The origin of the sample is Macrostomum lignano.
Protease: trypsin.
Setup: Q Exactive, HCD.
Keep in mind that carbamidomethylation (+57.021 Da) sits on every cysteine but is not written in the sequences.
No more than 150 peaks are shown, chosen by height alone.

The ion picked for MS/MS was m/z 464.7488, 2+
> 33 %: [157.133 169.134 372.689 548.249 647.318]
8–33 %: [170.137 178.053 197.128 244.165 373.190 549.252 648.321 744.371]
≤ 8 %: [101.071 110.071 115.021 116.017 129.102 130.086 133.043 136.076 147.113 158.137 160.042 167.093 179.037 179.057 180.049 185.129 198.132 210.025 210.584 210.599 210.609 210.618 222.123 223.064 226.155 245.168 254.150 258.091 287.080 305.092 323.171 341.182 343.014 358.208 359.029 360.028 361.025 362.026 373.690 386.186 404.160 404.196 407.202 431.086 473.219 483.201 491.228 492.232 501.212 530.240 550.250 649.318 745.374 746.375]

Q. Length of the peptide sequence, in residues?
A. Its length is 9 residues.

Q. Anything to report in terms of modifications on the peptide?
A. No.

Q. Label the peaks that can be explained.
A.
y1 +K	147.113
y2 +P	244.165
y3 +C	404.196
y4 +S	491.228
y5 +G	548.249
y6 +V	647.318
y7 +P	744.371
y7^2	372.689
b2 +AI	185.129
y1-18	129.102
y1-17	130.086
y2-18	226.155
y3-18	386.186
y4-18	473.219
y5-18	530.240
a2	157.133
internal PV-28	169.134
internal PV	197.128
internal PVG	254.150
internal CP	258.091
internal GSC-18	287.080
internal GSC	305.092
internal PVGS	341.182
internal VGSC	404.160
internal PVGSC	501.212
immonium C(cam)	133.043
a2 isotope	158.137
internal PV-28 isotope	170.137
internal PV isotope	198.132
y2 isotope	245.168
y7^2 isotope	373.190
y7^2 2nd isotope	373.690
y4 isotope	492.232
y5 isotope	549.252
y6 isotope	648.321
y6 2nd isotope	649.318
y7 isotope	745.374
y7 2nd isotope	746.375

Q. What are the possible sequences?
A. {"AIPVGSCPK": 0.99}

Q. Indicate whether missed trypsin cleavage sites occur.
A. None present.

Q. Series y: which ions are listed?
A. y1, y2, y3, y4, y5, y6 and y7.

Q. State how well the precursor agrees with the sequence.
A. The calculated value is m/z 464.7497, and the resulting error is -1.9 ppm.